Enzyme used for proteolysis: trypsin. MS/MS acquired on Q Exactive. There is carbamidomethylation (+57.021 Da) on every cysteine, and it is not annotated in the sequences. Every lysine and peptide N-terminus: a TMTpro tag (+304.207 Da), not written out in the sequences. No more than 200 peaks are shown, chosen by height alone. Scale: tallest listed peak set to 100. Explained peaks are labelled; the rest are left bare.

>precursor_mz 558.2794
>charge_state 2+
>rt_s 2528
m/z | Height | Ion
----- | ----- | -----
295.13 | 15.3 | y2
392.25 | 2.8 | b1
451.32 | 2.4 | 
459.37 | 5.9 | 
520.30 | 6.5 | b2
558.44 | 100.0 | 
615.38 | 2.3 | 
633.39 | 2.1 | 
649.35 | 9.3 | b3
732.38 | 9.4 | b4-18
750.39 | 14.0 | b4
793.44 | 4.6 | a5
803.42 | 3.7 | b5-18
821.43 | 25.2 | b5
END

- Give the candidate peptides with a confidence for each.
  1) SQETAFE - confident